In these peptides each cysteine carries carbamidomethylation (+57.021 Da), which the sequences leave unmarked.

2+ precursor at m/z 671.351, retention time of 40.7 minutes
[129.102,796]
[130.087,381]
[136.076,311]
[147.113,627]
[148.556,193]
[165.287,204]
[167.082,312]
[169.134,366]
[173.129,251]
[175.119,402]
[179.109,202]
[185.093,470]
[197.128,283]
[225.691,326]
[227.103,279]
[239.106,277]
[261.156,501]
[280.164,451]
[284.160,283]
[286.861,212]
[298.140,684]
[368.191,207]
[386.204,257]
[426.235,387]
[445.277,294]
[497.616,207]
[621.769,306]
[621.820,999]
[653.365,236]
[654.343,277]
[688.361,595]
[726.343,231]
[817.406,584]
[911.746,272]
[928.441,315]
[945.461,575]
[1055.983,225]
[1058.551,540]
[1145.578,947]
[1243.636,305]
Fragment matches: y1+ +K 147.113, y6+ 688.361, y7+ +E 817.406, y8+ +Q 945.461, y9+ +L 1058.551, y10+ +S 1145.578, y11++ +P 621.820, b2+ +VP 197.128, b3+ +S 284.160, b6+ +LQE 654.343, y1-H2O+ 129.102, y1-NH3+ 130.087, y3-H2O+ 386.204, y8-NH3+ 928.441, a2+ 169.134, int(PS-H2O) 167.082, int(PS) 185.093, int(PSLQ) 426.235
Plausible peptides:
1) VPSLQEGNIQEK: 99%
PTMs: none
Chemical formula: C57H96N16O21
Monoisotopic mass: 1340.6936 Da
Explained intensity: 58%
Backbone bonds with an ion: 7 of 11
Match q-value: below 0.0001
Protein match: Protein root UVB sensitive 6 (RUS6, Q93YU2)
Location: 335-346
Measured neutral mass: 1340.687 Da
Residues the ladder does not order: G7-E11

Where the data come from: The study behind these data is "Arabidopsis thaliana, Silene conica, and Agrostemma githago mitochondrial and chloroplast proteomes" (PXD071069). Sample details: organism: Arabidopsis thaliana; strain: Col-0; material: purified chloroplasts from rosette leaves; time: about 9 weeks after sowing; medium: potting mix, short day (10 h light); extract: PreOmics iST lysis, S-trap tryptic digest. Digest: trypsin. Peptides were fragmented with HCD and the spectra were recorded on Q Exactive HF.